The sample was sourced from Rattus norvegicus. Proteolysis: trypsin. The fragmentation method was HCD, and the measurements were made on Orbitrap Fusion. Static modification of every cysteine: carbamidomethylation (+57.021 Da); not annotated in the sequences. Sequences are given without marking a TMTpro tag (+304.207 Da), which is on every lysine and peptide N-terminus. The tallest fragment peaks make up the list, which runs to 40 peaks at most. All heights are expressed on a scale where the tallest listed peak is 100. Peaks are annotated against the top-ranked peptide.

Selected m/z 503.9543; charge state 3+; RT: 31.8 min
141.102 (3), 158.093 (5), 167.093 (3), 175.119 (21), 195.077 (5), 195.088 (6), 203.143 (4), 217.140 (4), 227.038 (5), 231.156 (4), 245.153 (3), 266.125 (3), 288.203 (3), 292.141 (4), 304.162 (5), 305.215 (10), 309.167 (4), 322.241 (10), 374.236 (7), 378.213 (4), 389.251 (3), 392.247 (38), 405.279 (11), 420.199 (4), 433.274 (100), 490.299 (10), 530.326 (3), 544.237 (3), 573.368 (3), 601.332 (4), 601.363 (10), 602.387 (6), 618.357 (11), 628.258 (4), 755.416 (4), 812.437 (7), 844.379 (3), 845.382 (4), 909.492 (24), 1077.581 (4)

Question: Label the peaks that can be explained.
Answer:
ion	m/z
b1	433.274
y8	909.492
y1	175.119
y5	618.357
a1	405.279
whole tag	305.215
b3	601.363
y4	490.299
y7	812.437
internal GH	195.088
y1-NH3	158.093
y10	1077.581
internal PGHQ	420.199
y6	755.416
y6(2+)	378.213
y5-NH3	601.332
internal PGH	292.141
internal HQ	266.125
y2	288.203
a3	573.368
b2	530.326
y3	389.251
internal GH-CO	167.093

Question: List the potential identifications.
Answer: QPAPGHQTTLR
Reliability: 99%

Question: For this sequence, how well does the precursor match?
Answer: The error is +1.8 ppm, given a calculated m/z of 503.9534.

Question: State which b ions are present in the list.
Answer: b1, b2 and b3.